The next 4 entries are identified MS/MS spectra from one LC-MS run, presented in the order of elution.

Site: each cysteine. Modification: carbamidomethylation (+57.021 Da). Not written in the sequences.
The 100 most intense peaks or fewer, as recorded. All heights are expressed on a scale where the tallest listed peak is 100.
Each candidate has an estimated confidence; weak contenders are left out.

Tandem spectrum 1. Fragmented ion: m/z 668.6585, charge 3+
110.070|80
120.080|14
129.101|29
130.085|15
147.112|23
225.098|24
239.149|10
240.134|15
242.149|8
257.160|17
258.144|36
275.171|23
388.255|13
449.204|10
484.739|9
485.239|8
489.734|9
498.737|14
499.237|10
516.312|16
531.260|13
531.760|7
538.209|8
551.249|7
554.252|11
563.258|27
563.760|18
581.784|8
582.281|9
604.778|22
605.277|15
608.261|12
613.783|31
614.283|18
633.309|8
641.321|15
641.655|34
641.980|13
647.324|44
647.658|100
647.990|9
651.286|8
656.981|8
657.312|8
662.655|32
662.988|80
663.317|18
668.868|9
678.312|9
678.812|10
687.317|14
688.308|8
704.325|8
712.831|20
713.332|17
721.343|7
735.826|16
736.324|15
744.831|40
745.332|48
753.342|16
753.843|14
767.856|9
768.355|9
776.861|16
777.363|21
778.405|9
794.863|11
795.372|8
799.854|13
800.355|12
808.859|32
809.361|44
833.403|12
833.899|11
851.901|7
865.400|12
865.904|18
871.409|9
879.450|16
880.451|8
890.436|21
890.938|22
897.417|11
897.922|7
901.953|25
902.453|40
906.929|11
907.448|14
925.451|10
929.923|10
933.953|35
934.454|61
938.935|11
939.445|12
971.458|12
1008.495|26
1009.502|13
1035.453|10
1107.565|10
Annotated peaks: {"147.112": "y1", "275.171": "y2", "388.255": "y3", "516.312": "y4", "778.405": "y6", "879.450": "y7", "1008.495": "y8", "1107.565": "y9", "890.436": "y16 2+", "933.953": "y17 2+", "225.098": "b2", "449.204": "b9 2+", "498.737": "b10 2+", "563.258": "b11 2+", "613.783": "b12 2+", "687.317": "b13 2+", "744.831": "b14 2+", "808.859": "b15 2+", "865.400": "b16 2+", "129.101": "y1-H2O", "130.085": "y1-NH3", "257.160": "y2-H2O", "258.144": "y2-NH3", "901.953": "y17-CH4SO 2+", "925.451": "y17-NH3 2+", "833.403": "b9-CH4SO", "489.734": "b10-H2O 2+", "554.252": "b11-H2O 2+", "604.778": "b12-H2O 2+", "678.312": "b13-H2O 2+", "735.826": "b14-H2O 2+", "799.854": "b15-H2O 2+", "647.324": "p-CH4SO 3+", "662.655": "p-H2O 3+", "662.988": "p-NH3 3+", "242.149": "int QL", "110.070": "H immonium", "120.080": "F immonium", "499.237": "b10 2+ isotope", "563.760": "b11 2+ isotope", "605.277": "b12-H2O 2+ isotope", "614.283": "b12 2+ isotope", "647.658": "p-CH4SO 3+ isotope", "647.990": "p-CH4SO 3+ 2nd isotope", "663.317": "p-NH3 3+ isotope", "678.812": "b13-H2O 2+ isotope", "736.324": "b14-H2O 2+ isotope", "745.332": "b14 2+ isotope", "800.355": "b15-H2O 2+ isotope", "809.361": "b15 2+ isotope", "865.904": "b16 2+ isotope", "880.451": "y7 isotope", "890.938": "y16 2+ isotope", "902.453": "y17-CH4SO 2+ isotope", "934.454": "y17 2+ isotope", "1009.502": "y8 isotope"}
Proposed peptides:
* HSGRPGGM(+15.99)TVETFDQLQK (99%)

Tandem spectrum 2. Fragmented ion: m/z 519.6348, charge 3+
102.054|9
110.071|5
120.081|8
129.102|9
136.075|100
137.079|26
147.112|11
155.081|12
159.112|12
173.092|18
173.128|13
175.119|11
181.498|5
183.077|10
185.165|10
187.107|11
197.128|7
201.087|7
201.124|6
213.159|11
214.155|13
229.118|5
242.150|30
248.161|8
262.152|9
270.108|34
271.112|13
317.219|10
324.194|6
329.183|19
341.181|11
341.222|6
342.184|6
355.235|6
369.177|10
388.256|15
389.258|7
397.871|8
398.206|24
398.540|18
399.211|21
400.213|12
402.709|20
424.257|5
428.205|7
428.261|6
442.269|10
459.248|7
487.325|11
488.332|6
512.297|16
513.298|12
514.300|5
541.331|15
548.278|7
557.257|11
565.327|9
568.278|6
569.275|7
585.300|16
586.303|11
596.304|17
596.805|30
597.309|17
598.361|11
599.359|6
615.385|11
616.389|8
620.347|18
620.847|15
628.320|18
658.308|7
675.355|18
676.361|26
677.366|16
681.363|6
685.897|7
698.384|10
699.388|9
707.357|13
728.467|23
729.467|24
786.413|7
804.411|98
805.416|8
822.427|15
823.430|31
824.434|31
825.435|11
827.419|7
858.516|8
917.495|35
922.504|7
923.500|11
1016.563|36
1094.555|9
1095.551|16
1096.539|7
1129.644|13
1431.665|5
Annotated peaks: {"147.112": "y1", "248.161": "y2", "707.357": "y6", "804.411": "y7", "402.709": "y7 2+", "917.495": "y8", "459.248": "y8 2+", "1016.563": "y9", "1129.644": "y10", "565.327": "y10 2+", "685.897": "y12 2+", "187.107": "b2", "541.331": "b5", "129.102": "y1-H2O", "620.347": "y11-H2O 2+", "159.112": "a2", "329.183": "int SIQ", "355.235": "int IQI", "442.269": "int SIQI", "557.257": "int PSDKE", "658.308": "int PSDKET", "102.054": "E immonium", "620.847": "y11-H2O 2+ isotope", "805.416": "y7 isotope"}
Proposed peptides:
* VSIQIVLPSDKETK (99%)

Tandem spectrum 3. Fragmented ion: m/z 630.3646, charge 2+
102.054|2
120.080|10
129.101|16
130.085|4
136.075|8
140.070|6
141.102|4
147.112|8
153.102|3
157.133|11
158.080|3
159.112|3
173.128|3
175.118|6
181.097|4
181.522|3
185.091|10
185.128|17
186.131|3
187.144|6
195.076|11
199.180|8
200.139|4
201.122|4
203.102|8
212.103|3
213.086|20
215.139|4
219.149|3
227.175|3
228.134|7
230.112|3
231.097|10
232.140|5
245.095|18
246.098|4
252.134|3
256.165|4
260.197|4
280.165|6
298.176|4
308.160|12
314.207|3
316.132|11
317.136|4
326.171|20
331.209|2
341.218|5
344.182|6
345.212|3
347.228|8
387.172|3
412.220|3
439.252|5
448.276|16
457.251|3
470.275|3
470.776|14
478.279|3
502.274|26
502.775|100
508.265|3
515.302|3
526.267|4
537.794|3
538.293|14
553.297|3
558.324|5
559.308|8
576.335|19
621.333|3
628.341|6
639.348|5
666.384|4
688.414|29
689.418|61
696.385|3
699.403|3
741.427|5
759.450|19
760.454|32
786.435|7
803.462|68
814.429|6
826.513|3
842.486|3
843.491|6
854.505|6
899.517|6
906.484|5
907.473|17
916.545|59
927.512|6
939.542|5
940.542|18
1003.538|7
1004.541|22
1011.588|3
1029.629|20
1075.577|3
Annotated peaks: {"147.112": "y1", "260.197": "y2", "347.228": "y3", "448.276": "y4", "576.335": "y5", "689.418": "y6", "345.212": "y6 2+", "803.462": "y7", "916.545": "y8", "1029.629": "y9", "231.097": "b2", "344.182": "b3", "129.101": "y1-H2O", "130.085": "y1-NH3", "558.324": "y5-H2O", "559.308": "y5-NH3", "786.435": "y7-NH3", "899.517": "y8-NH3", "213.086": "b2-H2O", "326.171": "b3-H2O", "439.252": "b4-H2O", "553.297": "b5-H2O", "666.384": "b6-H2O", "102.054": "a1", "203.102": "a2", "341.218": "int ILN"}
Proposed peptides:
* ETILNIQTSLK (99%)
Apparently also in the isolation window: LAAPM(+15.99)APLFVGR [z=2] - y1 175.118, b2 185.128, y2 232.140, b3 256.165, y3 331.209, y4 478.279, y6 688.414, y7 759.450, y8 906.484, y9 1003.538

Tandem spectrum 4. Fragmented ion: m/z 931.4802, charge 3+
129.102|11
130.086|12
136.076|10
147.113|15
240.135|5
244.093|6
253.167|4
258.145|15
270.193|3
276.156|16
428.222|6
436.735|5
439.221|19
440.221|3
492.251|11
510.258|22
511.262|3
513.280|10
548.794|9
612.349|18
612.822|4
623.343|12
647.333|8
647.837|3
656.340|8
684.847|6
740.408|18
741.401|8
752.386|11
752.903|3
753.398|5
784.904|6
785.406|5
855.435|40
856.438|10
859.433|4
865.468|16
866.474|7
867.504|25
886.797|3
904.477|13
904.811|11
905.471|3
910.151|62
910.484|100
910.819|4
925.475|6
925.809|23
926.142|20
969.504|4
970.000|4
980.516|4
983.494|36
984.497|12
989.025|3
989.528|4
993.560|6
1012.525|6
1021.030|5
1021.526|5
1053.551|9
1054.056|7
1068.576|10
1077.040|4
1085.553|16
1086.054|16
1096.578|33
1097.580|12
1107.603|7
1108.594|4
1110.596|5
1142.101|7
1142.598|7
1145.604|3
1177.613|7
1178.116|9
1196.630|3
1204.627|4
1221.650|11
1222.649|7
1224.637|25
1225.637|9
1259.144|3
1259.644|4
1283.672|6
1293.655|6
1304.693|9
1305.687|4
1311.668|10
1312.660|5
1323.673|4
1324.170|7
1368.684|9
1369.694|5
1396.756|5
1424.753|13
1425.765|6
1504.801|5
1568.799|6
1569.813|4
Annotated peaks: {"147.113": "y1", "276.156": "y2", "439.221": "y3", "510.258": "y4", "623.343": "y5", "752.386": "y6", "865.468": "y7", "993.560": "y8", "1107.603": "y9", "1221.650": "y10", "1368.684": "y11", "684.847": "y11 2+", "1568.799": "y13", "784.904": "y13 2+", "969.504": "y16 2+", "270.193": "b2", "513.280": "b4", "612.349": "b5", "740.408": "b6", "855.435": "b7", "428.222": "b7 2+", "983.494": "b8", "492.251": "b8 2+", "1096.578": "b9", "548.794": "b9 2+", "1224.637": "b10", "612.822": "b10 2+", "1311.668": "b11", "656.340": "b11 2+", "1424.753": "b12", "1021.030": "b17 2+", "1085.553": "b18 2+", "1142.101": "b19 2+", "1177.613": "b20 2+", "1259.144": "b21 2+", "1323.673": "b22 2+", "129.102": "y1-H2O", "130.086": "y1-NH3", "258.145": "y2-H2O", "1204.627": "y10-NH3", "1304.693": "y11-CH4SO", "1504.801": "y13-CH4SO", "752.903": "y13-CH4SO 2+", "253.167": "b2-NH3", "1293.655": "b11-H2O", "647.333": "b11-H2O 2+", "1012.525": "b17-NH3 2+", "1077.040": "b18-NH3 2+", "1068.576": "a9", "1283.672": "a11", "1396.756": "a12", "910.151": "p-CH4SO 3+", "925.475": "p-H2O 3+", "925.809": "p-NH3 3+", "244.093": "int NE", "136.076": "Y immonium", "440.221": "y3 isotope", "511.262": "y4 isotope", "647.837": "b11-H2O 2+ isotope", "753.398": "y13-CH4SO 2+ isotope", "785.406": "y13 2+ isotope", "856.438": "b7 isotope", "866.474": "y7 isotope", "910.484": "p-CH4SO 3+ isotope", "910.819": "p-CH4SO 3+ 2nd isotope", "926.142": "p-NH3 3+ isotope", "970.000": "y16 2+ isotope", "984.497": "b8 isotope", "1021.526": "b17 2+ isotope", "1086.054": "b18 2+ isotope", "1097.580": "b9 isotope", "1142.598": "b19 2+ isotope", "1178.116": "b20 2+ isotope", "1222.649": "y10 isotope", "1225.637": "b10 isotope", "1259.644": "b21 2+ isotope", "1305.687": "y11-CH4SO isotope", "1312.660": "b11 isotope", "1324.170": "b22 2+ isotope", "1369.694": "y11 isotope", "1425.765": "b12 isotope", "1569.813": "y13 isotope"}
Proposed peptides:
* LRNEVQDQLQSLM(+15.99)NNKLEIAYEK (99%)

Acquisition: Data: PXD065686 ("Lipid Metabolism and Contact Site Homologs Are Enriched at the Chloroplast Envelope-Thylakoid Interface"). Source species: Lathyrus oleraceus. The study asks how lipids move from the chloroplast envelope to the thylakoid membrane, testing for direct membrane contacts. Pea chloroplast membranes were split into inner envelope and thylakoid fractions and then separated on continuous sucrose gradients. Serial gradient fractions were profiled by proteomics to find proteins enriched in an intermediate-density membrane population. Conditions of this sample: material: chloroplast membrane fraction; extract: sucrose gradient membrane fraction, in-gel tryptic digest. The proteins underwent trypsin digestion. Analysis was carried out on Orbitrap Eclipse.